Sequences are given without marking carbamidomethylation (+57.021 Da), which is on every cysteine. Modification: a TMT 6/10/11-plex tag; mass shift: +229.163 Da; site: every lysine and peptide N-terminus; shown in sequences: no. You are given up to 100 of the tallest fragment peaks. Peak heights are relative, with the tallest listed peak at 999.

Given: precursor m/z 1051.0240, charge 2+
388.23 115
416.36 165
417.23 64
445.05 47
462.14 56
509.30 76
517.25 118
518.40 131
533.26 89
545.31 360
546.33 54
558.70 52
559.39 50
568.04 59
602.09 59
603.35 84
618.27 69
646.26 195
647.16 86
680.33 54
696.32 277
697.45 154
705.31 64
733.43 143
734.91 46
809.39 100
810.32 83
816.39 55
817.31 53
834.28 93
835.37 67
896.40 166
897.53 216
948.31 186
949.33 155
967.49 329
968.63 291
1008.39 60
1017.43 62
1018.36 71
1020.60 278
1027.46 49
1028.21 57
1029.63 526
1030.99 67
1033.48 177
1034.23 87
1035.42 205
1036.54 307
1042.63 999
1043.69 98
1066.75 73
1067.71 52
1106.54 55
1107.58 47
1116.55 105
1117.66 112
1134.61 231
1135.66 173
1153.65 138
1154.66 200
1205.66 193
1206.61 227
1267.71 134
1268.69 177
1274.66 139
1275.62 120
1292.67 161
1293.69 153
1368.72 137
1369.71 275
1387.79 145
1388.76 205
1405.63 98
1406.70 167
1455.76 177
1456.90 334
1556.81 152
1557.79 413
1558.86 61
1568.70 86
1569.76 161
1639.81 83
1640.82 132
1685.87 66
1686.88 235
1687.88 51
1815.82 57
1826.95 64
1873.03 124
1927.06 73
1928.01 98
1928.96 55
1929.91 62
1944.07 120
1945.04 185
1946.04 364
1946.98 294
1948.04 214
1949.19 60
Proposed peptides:
- GEETSTNSVASIYAWTR [very strong]
PTMs: only the fixed ones; Chemical formula: C88[13C]4H142N23[15N]O32; Precursor mass error: +0.4 ppm; Intensity explained: 41%; Cleavages seen: 14 of 16; Protein: Isocitrate dehydrogenase [NADP] (PAPYR_1538, A0ABQ8USP9); Protein positions: 323-339; Residues the ladder does not order: G1-E2, W15-T16
Fragment assignments: a2 388.23 | b2 416.36 | b2 isotope 417.23 | y3 462.14 | a3 517.25 | y4 533.26 | b3 545.31 | b3 isotope 546.33 | a4 618.27 | b4 646.26 | b4 isotope 647.16 | y5 696.32 | y5 isotope 697.45 | a5 705.31 | b5 733.43 | y6 809.39 | b6-18 816.39 | b6 834.28 | y7 896.40 | b7 948.31 | y8 967.49 | b8-18 1017.43 | b8-17 1018.36 | b8 1035.42 | a9 1106.54 | b9-18 1116.55 | b9 1134.61 | b9 isotope 1135.66 | y10 1153.65 | b10 1205.66 | y11 1267.71 | b11-18 1274.66 | b11 1292.67 | b11 isotope 1293.69 | y12 1368.72 | b12-18 1387.79 | b12-17 1388.76 | b12 1405.63 | y13 1455.76 | y14 1556.81 | b13 1568.70 | b14 1639.81 | y15 1685.87 | b16 1927.06 | b16 isotope 1928.01

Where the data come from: This one is from Paratrimastix pyriformis. Sample details: material: cells; tmt channels: differential centrifugation subcellular fractions (LOPIT). The peptides result from digestion with trypsin. Fragment spectra were generated by CID and measured on Orbitrap Fusion. Expect fragment mass errors of up to 0.5 m/z.